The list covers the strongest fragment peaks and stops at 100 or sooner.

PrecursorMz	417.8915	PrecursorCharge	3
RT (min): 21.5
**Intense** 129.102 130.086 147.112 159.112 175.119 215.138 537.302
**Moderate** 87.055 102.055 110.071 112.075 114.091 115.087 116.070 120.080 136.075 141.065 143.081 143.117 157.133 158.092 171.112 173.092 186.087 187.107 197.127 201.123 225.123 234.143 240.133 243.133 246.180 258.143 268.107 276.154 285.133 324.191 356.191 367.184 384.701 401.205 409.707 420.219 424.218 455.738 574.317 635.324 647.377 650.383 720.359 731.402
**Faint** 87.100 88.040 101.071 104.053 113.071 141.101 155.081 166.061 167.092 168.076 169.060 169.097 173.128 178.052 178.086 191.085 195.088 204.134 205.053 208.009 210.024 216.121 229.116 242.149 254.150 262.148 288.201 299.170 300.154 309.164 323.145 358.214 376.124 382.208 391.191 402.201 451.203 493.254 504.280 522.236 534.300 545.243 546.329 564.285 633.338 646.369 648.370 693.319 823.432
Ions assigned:
147.112,y1+
276.154,y2+
574.317,y6+
356.191,y7++
384.701,y8++
420.219,y9++
455.738,y10++
243.133,b2+
129.102,y1-H2O+
130.086,y1-NH3+
258.143,y2-H2O+
225.123,b2-H2O+
324.191,b3-H2O+
102.055,a1+
215.138,a2+
186.087,int(GGA)
242.149,int(VAA)
299.170,int(VAAG)
323.145,int(AGHG)
110.071,imm H
Candidate: ELVAAGHGGALEK [99%]
Monoisotopic mass: 1250.6619 Da
Cleavages seen: 8 of 12
From protein: Cytidylate kinase (cmk, A0A0K2G758)
Order not fixed by the main ion series: E1-L2, G8-L11

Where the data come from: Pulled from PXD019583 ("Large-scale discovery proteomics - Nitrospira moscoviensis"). Biological source: Nitrospira moscoviensis. The digesting enzyme was trypsin. Mass spectrometer used: Q Exactive.